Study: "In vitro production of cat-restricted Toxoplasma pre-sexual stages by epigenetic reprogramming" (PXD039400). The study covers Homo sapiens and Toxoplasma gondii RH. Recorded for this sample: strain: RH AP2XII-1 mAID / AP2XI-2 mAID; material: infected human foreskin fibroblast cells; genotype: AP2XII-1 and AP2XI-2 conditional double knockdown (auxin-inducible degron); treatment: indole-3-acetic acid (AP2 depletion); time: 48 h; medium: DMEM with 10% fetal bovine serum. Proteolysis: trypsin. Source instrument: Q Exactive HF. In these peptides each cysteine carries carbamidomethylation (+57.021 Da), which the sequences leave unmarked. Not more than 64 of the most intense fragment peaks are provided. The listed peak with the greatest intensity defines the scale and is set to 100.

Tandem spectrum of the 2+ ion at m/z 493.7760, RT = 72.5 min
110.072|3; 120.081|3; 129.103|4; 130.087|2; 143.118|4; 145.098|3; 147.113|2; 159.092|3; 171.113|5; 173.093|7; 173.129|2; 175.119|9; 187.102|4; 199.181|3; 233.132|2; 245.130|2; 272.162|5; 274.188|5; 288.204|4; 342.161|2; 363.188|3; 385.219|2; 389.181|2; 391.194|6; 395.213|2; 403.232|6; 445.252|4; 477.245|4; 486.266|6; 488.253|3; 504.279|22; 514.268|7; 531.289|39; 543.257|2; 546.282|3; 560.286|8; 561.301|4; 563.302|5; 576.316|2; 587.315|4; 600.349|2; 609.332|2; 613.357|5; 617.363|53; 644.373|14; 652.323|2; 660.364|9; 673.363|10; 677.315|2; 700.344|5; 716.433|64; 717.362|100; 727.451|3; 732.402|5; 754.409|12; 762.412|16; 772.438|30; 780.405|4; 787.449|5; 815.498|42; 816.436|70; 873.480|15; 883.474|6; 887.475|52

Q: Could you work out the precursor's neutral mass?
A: Computed: 985.537 Da. Method: (m/z − 1.00728) × 2.

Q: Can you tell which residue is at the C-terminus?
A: Arginine (R).

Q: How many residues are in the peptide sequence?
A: 8 residues long.

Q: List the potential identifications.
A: VAVWQEVR (0.99)

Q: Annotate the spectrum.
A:
143.118	a2
159.092	imm W
171.113	b2
175.119	y1
274.188	y2
385.219	y3-H2O
403.232	y3
514.268	y4-NH3
531.289	y4
543.257	internal-VWQE
700.344	y5-NH3
717.362	y5
816.436	y6
887.475	y7